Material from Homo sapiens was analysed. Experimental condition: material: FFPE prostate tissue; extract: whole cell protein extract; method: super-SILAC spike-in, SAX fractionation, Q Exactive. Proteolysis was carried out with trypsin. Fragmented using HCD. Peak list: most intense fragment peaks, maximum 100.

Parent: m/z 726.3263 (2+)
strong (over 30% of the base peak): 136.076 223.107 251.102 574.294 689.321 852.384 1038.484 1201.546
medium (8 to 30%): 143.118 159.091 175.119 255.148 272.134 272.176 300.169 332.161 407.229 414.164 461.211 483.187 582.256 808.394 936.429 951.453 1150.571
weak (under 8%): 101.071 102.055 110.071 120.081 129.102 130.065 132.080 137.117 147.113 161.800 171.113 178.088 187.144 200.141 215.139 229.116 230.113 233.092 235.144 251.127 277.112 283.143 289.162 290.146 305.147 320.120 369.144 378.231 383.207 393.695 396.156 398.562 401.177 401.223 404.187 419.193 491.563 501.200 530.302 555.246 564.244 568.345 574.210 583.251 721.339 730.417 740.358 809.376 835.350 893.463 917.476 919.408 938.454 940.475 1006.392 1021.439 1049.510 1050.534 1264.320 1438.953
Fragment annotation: 136.076 imm Y, 143.118 internal LG-CO, 171.113 internal LG, 175.119 y1, 223.107 a2, 229.116 internal DL, 233.092 b2-H2O, 251.102 b2, 272.134 y2-H2O, 290.146 y2, 396.156 b3-H2O, 404.187 y3, 414.164 b3, 461.211 y4, 483.187 b4-H2O, 501.200 b4, 574.294 y5, 582.256 b5-H2O, 689.321 y6, 835.350 y7-NH3, 852.384 y7, 951.453 y8, 1038.484 y9, 1201.546 y10
Proposed peptide: SYYSVYDLGNN[+0.9840]R
Confidence: near certain
Mass error: +1.1 ppm | Protein: Gastricsin (PGC, P20142) | Residues: 370-381 | Measured neutral mass: 1450.638 Da